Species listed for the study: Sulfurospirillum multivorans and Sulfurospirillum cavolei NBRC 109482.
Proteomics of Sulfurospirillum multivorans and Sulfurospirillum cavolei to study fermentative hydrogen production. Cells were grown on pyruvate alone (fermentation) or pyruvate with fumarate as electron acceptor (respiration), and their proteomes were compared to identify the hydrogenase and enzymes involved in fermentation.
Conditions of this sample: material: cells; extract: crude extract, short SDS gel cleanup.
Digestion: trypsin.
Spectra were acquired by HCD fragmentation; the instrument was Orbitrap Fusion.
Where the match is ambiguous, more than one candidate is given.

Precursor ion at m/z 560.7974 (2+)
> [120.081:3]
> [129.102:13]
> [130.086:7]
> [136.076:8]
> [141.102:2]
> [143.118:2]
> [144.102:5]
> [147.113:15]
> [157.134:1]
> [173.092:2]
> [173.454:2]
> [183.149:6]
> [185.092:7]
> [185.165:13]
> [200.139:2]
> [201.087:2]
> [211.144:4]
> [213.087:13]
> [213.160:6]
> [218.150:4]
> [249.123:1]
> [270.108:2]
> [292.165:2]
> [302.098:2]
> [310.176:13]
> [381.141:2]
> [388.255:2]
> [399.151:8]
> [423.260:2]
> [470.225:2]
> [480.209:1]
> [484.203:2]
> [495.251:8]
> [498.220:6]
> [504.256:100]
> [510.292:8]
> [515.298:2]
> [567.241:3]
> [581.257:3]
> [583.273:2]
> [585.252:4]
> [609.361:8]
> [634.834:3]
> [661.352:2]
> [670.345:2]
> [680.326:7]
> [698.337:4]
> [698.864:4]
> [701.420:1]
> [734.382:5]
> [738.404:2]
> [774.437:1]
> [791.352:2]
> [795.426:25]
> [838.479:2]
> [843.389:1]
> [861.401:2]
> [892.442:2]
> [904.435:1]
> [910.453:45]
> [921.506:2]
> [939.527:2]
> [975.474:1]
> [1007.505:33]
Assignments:
- y1, 147.113
- y2, 310.176
- y3, 423.260
- y4, 510.292
- y5, 609.361
- y6, 738.404
- y7, 795.426
- y8, 910.453
- y9, 1007.505
- y9++, 504.256
- b2, 211.144
- b7, 698.337
- y1-H2O, 129.102
- y1-NH3, 130.086
- y2-H2O, 292.165
- y8-H2O, 892.442
- y9-H2O++, 495.251
- b7-H2O, 680.326
- a2, 183.149
- a7, 670.345
- internal-PD-CO, 185.092
- internal-PD, 213.087
- internal-PDG, 270.108
- internal-DGE, 302.098
- internal-PDGE, 399.151
- internal-PDGEV, 498.220
- internal-PDGEVS, 585.252
- Y immonium, 136.076
First choice: IPDGEVSIYK
Estimated probability: 0.99
Close rivals: none in contention
Modifications: none
Error: -0.8 ppm
Bonds covered: 9 of 9
Stretches of unproven order: none